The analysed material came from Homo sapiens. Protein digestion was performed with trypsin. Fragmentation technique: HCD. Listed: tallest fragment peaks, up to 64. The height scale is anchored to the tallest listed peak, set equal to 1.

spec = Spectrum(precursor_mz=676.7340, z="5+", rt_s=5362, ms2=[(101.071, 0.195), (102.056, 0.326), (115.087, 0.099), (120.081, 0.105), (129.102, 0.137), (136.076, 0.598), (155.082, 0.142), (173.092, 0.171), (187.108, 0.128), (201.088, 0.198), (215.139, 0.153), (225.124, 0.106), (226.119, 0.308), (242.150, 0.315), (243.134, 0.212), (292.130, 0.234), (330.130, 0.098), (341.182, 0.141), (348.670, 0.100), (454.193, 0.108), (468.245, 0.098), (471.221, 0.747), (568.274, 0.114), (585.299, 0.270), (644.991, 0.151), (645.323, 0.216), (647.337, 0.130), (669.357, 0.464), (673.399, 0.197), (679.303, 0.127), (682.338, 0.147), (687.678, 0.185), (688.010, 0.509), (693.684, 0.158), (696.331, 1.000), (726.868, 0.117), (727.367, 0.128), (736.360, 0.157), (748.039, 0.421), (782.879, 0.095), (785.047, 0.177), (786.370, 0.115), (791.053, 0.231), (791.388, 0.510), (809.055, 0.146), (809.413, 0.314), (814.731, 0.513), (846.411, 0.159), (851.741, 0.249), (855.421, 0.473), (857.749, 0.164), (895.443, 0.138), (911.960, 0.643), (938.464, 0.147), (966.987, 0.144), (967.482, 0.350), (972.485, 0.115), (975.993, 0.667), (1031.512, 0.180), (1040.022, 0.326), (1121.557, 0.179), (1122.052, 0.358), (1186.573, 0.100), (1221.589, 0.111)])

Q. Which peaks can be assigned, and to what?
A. y5 (673.399), y10 2+ (669.357), y11 2+ (726.868), y12 2+ (791.388), y13 2+ (855.421), y14 2+ (911.960), y15 2+ (975.993), y16 2+ (1040.022), y16 3+ (693.684), y17 2+ (1121.557), y17 3+ (748.039), y18 3+ (791.053), y19 2+ (1221.589), y19 3+ (814.731), y20 3+ (857.749), y21 3+ (895.443), b2 (242.150), b4 (471.221), b5 (568.274), b6 (696.331), b7 (809.413), b8 (938.464), y1-H2O (129.102), y12-NH3 2+ (782.879), y13-H2O 2+ (846.411), y15-H2O 2+ (966.987), y15-NH3 2+ (967.482), y16-NH3 2+ (1031.512), b2-NH3 (225.124), b4-NH3 (454.193), b6-NH3 (679.303), internal-EA-CO (173.092), internal-EA (201.088), internal-LE-CO (215.139), internal-PQ (226.119), internal-LE (243.134), internal-YQ (292.130), internal-EAE (330.130), internal-PQLE (468.245), Q immonium (101.071), E immonium (102.056), Y immonium (136.076), y11 2+ 13C (727.367), y17 2+ 13C (1122.052)

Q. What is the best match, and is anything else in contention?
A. LQNDPQLEAEYQQLQEDHQRQDQLREK
Confidence in the match: secure

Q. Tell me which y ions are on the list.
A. y5, y10, y11, y12, y13, y14, y15, y16, y17, y18, y19, y20 and y21.

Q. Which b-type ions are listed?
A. b2, b4, b5, b6, b7 and b8.